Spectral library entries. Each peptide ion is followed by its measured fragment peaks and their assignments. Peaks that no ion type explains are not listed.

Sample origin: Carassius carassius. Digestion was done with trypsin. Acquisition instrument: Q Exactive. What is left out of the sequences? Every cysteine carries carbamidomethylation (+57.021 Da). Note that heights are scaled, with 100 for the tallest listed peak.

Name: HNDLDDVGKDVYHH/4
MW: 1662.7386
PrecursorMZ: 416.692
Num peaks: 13
156.077 53 y1
252.109 14 b2
275.125 25 y2-H2O
349.126 31 b3-H2O
367.135 100 b3
412.439 8 parent-NH3++++
456.199 10 y3
480.221 31 b4
555.259 12 y4
595.251 13 b5
670.291 36 y5
710.275 12 b6
855.409 25 y7
P(correct): 99%

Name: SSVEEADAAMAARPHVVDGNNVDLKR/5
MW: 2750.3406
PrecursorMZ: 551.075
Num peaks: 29
175.071 11 b2
175.119 12 y1
187.071 3 int(AD)
201.122 12 int(VE-CO)
229.118 10 int(VE)
231.098 4 int(EE-CO)
241.081 3 int(EE-H2O)
256.129 13 b3-H2O
258.108 10 int(ADA)
259.090 4 int(EE)
416.298 11 y3
458.255 4 y8++
531.322 31 y4
556.782 3 y10-NH3++
630.392 6 y5
631.333 8 y17+++
655.010 10 y18+++
717.035 4 y20+++
744.430 5 y6
915.493 6 y8
946.485 13 y17++
1030.531 17 y9
1760.948 100 y16
1891.984 51 y17
1963.014 22 y18
2034.073 12 y19
2149.089 37 y20
2349.162 15 y22
2460.189 15 y23-H2O
P(correct): 99%